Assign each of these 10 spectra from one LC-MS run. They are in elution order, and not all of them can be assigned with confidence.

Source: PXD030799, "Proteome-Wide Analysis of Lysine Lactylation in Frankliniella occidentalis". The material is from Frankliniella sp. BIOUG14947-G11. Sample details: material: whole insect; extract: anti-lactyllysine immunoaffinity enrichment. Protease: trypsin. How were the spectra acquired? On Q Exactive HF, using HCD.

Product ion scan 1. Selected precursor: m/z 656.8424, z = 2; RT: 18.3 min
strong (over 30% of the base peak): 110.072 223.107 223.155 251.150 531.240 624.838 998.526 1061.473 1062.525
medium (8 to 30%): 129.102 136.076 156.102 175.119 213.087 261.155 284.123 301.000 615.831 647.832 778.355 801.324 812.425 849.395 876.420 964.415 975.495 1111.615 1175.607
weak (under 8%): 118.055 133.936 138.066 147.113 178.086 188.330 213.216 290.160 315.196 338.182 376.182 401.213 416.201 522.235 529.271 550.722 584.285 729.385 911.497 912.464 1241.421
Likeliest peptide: HLSVM(+15.99)K(+72.02)GAPER
Posterior probability: 90%
Precursor mass error: +7.4 ppm | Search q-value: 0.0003
Marked peaks:
y(1)+: 175.119
y(3)+: 401.213
y(5)+: 529.271
y(6)+: 729.385
y(7)+: 876.420
y(8)+: 975.495
y(9)+: 1062.525
y(10)+: 1175.607
b(2)+: 251.150
b(3)+: 338.182
b(5)+: 584.285
b(8)+: 912.464
y(7)-CH4SO+: 812.425
y(8)-CH4SO+: 911.497
y(9)-CH4SO+: 998.526
y(10)-CH4SO+: 1111.615
a(2)+: 223.155
precursor-CH4SO++: 624.838
precursor-H2O++: 647.832
imm H: 110.072

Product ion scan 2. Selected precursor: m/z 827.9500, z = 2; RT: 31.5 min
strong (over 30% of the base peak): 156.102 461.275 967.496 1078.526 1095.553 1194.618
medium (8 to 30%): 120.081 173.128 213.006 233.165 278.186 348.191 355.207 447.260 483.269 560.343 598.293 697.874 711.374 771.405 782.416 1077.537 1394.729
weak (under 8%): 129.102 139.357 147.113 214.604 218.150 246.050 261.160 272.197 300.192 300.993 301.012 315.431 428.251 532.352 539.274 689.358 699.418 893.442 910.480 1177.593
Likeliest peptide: IFK(+72.02)VQGQALDQHAK
Posterior probability: 90%
Precursor mass error: +1.0 ppm | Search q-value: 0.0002
Marked peaks:
y(1)+: 147.113
y(2)+: 218.150
y(3)+: 355.207
y(4)+: 483.269
y(5)+: 598.293
y(6)+: 711.374
y(7)+: 782.416
y(8)+: 910.480
y(9)+: 967.496
y(10)+: 1095.553
y(11)+: 1194.618
y(12)+: 1394.729
y(12)++: 697.874
y(13)++: 771.405
b(2)+: 261.160
b(3)+: 461.275
b(4)+: 560.343
y(1)-H2O+: 129.102
y(8)-NH3+: 893.442
y(10)-H2O+: 1077.537
y(10)-NH3+: 1078.526
y(10)-H2O++: 539.274
y(11)-NH3+: 1177.593
y(12)-NH3++: 689.358
a(2)+: 233.165
a(4)+: 532.352
internal K(+72.02)V-CO: 272.197
internal K(+72.02)V: 300.192
internal FK(+72.02): 348.191
internal K(+72.02)VQ: 428.251
internal FK(+72.02)V: 447.260
imm F: 120.081

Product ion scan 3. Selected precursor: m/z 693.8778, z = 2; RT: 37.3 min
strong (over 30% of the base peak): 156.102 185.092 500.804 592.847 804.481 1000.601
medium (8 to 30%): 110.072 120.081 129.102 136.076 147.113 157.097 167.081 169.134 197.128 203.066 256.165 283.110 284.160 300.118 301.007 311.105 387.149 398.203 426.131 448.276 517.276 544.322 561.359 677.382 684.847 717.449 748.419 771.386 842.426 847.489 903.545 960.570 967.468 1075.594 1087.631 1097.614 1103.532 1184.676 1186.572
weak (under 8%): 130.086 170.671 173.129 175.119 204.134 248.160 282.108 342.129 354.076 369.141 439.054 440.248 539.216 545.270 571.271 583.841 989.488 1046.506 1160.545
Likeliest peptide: SDPSPVSGVIK(+72.02)TK
Posterior probability: 90%
Precursor mass error: +0.6 ppm | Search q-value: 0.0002
Marked peaks:
y(1)+: 147.113
y(2)+: 248.160
y(3)+: 448.276
y(4)+: 561.359
y(6)+: 717.449
y(7)+: 804.481
y(8)+: 903.545
y(9)+: 1000.601
y(9)++: 500.804
y(10)+: 1087.631
y(10)++: 544.322
y(11)+: 1184.676
y(11)++: 592.847
b(2)+: 203.066
b(3)+: 300.118
b(4)+: 387.149
y(1)-H2O+: 129.102
y(1)-NH3+: 130.086
y(11)-H2O++: 583.841
b(3)-H2O+: 282.108
b(4)-H2O+: 369.141
internal GV: 157.097
internal PS-H2O: 167.081
internal PV-CO: 169.134
internal PS: 185.092
internal PV: 197.128
internal SPV: 284.160
internal PVSGV: 440.248

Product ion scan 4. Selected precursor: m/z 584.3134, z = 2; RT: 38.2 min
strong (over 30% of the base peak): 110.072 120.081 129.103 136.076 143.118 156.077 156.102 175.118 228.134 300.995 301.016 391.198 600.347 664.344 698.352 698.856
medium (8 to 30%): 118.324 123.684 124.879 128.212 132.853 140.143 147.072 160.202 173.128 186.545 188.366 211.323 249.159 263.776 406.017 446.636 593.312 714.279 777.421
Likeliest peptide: LNYIAK(+72.02)AM(+15.99)R
Posterior probability: 90%
Precursor mass error: +0.4 ppm | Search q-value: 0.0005
Marked peaks:
y(1)+: 175.118
y(4)+: 593.312
y(5)+: 664.344
y(6)+: 777.421
b(2)+: 228.134
b(3)+: 391.198
y(5)-CH4SO+: 600.347
imm Y: 136.076

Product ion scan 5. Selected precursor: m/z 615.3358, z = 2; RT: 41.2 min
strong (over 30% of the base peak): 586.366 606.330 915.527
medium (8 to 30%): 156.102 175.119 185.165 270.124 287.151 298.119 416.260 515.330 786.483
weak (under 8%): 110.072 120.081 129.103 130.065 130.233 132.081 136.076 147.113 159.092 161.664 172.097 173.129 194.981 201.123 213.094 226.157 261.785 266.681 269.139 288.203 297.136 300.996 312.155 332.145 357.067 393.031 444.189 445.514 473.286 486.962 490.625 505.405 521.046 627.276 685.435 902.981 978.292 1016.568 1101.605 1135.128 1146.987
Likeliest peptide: QWEK(+72.02)AVQLR
Posterior probability: 90%
Precursor mass error: +0.5 ppm | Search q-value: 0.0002
Marked peaks:
y(1)+: 175.119
y(2)+: 288.203
y(3)+: 416.260
y(4)+: 515.330
y(5)+: 586.366
y(6)+: 786.483
y(7)+: 915.527
y(8)+: 1101.605
b(3)+: 444.189
b(2)-H2O+: 297.136
b(2)-NH3+: 298.119
b(4)-NH3+: 627.276
a(2)+: 287.151
precursor-H2O++: 606.330
imm W: 159.092

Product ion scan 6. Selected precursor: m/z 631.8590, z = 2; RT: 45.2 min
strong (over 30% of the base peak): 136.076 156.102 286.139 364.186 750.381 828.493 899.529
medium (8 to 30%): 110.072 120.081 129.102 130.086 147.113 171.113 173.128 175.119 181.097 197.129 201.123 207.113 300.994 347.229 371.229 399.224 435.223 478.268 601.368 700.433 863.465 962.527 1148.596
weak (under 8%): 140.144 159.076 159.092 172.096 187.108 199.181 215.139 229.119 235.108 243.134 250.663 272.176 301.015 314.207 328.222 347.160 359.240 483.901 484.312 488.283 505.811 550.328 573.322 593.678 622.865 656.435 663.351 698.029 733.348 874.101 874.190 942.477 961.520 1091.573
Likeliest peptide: YK(+72.02)AQVIEALR
Posterior probability: 90%
Precursor mass error: +0.3 ppm | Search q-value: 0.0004
Marked peaks:
y(1)+: 175.119
y(3)+: 359.240
y(4)+: 488.283
y(5)+: 601.368
y(6)+: 700.433
y(7)+: 828.493
y(8)+: 899.529
y(9)++: 550.328
b(2)+: 364.186
b(3)+: 435.223
b(2)-NH3+: 347.160
imm Y: 136.076

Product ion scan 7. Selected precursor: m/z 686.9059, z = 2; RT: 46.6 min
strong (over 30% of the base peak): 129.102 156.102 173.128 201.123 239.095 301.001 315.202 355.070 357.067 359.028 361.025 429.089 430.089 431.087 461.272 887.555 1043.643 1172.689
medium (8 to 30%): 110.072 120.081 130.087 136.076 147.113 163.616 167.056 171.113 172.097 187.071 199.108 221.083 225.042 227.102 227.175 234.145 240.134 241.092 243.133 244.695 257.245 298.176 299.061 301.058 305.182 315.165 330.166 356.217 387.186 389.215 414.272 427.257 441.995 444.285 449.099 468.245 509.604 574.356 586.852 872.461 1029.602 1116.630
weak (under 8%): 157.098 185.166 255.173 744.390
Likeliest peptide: TVEGVK(+72.02)IIGVASK
Posterior probability: 90%
Precursor mass error: -0.1 ppm | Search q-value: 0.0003
Marked peaks:
y(1)+: 147.113
y(2)+: 234.145
y(3)+: 305.182
y(5)+: 461.272
y(6)+: 574.356
y(8)+: 887.555
y(8)++: 444.285
y(10)+: 1043.643
y(11)+: 1172.689
y(11)++: 586.852
b(2)+: 201.123
b(3)+: 330.166
b(4)+: 387.186
y(1)-H2O+: 129.102
y(1)-NH3+: 130.087
b(5)-H2O+: 468.245
a(2)+: 173.128
internal GVAS: 315.165

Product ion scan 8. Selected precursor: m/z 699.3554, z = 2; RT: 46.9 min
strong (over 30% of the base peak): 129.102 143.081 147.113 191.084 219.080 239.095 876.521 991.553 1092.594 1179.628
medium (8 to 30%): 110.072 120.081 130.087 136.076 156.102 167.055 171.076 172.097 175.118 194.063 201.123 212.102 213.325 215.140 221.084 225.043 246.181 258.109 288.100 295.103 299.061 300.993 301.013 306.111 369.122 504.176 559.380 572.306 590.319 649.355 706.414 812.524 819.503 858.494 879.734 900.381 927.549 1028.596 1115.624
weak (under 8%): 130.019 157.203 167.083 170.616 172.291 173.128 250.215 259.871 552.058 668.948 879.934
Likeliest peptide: SMSTDGLM(+15.99)K(+72.02)LVK
Posterior probability: 85%
Precursor mass error: +1.5 ppm | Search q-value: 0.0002
Marked peaks:
y(1)+: 147.113
y(2)+: 246.181
y(4)+: 559.380
y(5)+: 706.414
y(6)+: 819.503
y(7)+: 876.521
y(8)+: 991.553
y(9)+: 1092.594
y(10)+: 1179.628
y(10)++: 590.319
b(2)+: 219.080
b(3)+: 306.111
y(1)-H2O+: 129.102
y(1)-NH3+: 130.087
y(7)-CH4SO+: 812.524
y(8)-CH4SO+: 927.549
y(9)-CH4SO+: 1028.596
y(10)-CH4SO+: 1115.624
b(3)-H2O+: 288.100
b(5)-H2O+: 504.176
a(2)+: 191.084

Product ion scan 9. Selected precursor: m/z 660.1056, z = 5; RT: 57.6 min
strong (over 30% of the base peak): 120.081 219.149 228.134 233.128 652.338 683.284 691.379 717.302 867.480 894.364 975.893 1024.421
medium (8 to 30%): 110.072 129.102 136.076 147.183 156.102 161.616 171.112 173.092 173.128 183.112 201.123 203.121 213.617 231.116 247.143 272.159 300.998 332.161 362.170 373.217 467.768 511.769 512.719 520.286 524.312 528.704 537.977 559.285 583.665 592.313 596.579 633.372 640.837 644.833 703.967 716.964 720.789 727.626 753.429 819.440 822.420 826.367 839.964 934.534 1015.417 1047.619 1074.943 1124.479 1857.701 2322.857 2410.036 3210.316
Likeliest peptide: AGVPYALFVMVTPYGADEHEHADYYHSEK
Posterior probability: 90%
Precursor mass error: -0.1 ppm | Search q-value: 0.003
Marked peaks:
y(5)++: 332.161
y(6)+: 826.367
y(15)++: 894.364
y(15)+++: 596.579
y(16)++: 975.893
y(17)++: 1024.421
y(17)+++: 683.284
y(18)++: 1074.943
y(18)+++: 716.964
y(19)++: 1124.479
b(3)+: 228.134
b(6)+: 559.285
b(8)+: 819.440
y(1)-H2O+: 129.102
y(3)-H2O++: 173.092
y(17)-H2O++: 1015.417
internal VT-CO: 173.128
internal VT-H2O: 183.112
internal VT: 201.123
internal VM-CO: 203.121
internal FV-CO: 219.149
internal VM: 231.116
internal FV: 247.143
internal TPY: 362.170
internal PYALF: 592.313
internal PYALFV: 691.379
imm H: 110.072
imm F: 120.081
imm Y: 136.076

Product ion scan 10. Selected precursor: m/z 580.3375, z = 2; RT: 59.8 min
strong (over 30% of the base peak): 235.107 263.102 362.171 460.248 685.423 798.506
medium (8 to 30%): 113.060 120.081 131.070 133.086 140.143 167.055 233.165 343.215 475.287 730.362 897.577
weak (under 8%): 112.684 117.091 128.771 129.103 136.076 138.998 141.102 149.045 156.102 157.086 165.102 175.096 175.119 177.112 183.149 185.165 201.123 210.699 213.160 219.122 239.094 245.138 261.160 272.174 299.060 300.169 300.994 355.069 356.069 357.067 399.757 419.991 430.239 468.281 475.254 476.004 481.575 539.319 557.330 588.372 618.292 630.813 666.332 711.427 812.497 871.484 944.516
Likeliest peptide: DFVLPIGK(+72.02)AK
Posterior probability: 75%
Runners-up: DFVLPIGKAK(+72.02) (prob. 15%)
Same sequence; the site is what is uncertain.
Marked peaks for the leading candidate:
y(4)+: 475.287
y(5)+: 588.372
y(6)+: 685.423
y(6)++: 343.215
y(7)+: 798.506
y(7)++: 399.757
y(8)+: 897.577
b(2)+: 263.102
b(3)+: 362.171
b(4)+: 475.254
y(1)-H2O+: 129.103
y(2)-NH3+: 201.123
a(2)+: 235.107
internal VL-CO: 185.165
internal VL: 213.160
internal PIGK(+72.02): 468.281
internal PIGK(+72.02)A: 539.319
imm F: 120.081